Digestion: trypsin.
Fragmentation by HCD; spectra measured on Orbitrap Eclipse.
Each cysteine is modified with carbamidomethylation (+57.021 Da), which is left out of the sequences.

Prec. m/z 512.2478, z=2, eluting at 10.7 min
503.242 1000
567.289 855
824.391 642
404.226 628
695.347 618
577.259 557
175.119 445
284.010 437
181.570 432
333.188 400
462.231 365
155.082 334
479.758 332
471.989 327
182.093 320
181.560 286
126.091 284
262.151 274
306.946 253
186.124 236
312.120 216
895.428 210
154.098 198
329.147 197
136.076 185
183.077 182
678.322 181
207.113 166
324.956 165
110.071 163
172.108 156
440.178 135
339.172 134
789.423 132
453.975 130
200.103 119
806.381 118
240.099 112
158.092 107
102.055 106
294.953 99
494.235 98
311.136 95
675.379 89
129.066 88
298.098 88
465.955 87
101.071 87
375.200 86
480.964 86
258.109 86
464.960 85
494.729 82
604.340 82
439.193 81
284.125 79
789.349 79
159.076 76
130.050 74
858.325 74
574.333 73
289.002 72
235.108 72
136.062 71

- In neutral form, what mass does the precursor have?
  Neutral mass: 1022.481 Da; formula: (m/z − 1.00728) × 2.

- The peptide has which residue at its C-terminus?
  R, arginine.

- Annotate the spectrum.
  y1 +R: 175.119
y2 +S: 262.151
y3 +A: 333.188
y4 +A: 404.226
y5 +Y: 567.289
y6 +Q: 695.347
y7 +E: 824.391
y8 +A: 895.428
b2 +QA: 200.103
b3 +E: 329.147
y1-NH3: 158.092
y6-NH3: 678.322
y6-H2O++: 339.172
y7-H2O: 806.381
b2-H2O: 182.093
b2-NH3: 183.077
b3-H2O: 311.136
b3-NH3: 312.120
b4-H2O: 439.193
b4-NH3: 440.178
a1: 101.071
a2: 172.108
p-H2O++: 503.242
int. AS: 159.076
int. YA-CO: 207.113
int. YA: 235.108
int. EQ-H2O: 240.099
int. EQ: 258.109
Imm-E: 102.055
Imm-Y: 136.076

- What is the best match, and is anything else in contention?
  QAEQYAASR
Assignment confidence: 99%